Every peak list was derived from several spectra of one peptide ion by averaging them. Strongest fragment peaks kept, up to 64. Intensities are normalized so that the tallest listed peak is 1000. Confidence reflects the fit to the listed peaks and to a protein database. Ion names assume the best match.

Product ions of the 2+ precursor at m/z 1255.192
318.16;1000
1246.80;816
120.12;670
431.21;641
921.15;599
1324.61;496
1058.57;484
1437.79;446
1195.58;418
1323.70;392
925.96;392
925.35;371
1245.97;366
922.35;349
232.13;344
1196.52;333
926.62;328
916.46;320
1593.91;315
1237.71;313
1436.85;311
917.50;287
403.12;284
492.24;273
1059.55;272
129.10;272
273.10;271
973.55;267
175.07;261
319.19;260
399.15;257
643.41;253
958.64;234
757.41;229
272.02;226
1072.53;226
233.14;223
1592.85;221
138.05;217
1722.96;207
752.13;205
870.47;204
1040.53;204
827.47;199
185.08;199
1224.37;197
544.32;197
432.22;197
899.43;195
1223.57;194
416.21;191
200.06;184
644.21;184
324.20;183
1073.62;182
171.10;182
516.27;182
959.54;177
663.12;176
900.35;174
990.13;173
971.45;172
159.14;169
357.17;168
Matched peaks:
120.12 imm(F)
171.10 b2
175.07 y1
232.13 y2
318.16 b3
399.15 y4-NH3
416.21 y4
431.21 b4
432.22 b4 iso1
516.27 a5
544.32 b5
643.41 y6
663.12 y12 2+
757.41 y7
870.47 y8
899.43 b8-NH3
916.46 b8
925.96 y17 2+
971.45 y9
973.55 b9
1040.53 y10-H2O or y19 2+
1058.57 y10
1059.55 y10 iso1
1072.53 b10
1073.62 b10 iso1
1195.58 y11
1196.52 y11 iso1
1245.97 parent-H2O 2+
1324.61 y12
1437.79 y13
1593.91 y15
1722.96 y16
Proposed peptide: GLFIIDKEGVIQ(deam)HSTINNLAIGR, high
Monoisotopic mass: 2508.3700 Da

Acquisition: Sample origin: Zea mays. Ion dissociation was performed by HCD. Fragments were measured at unit resolution, so match them within 0.5 m/z.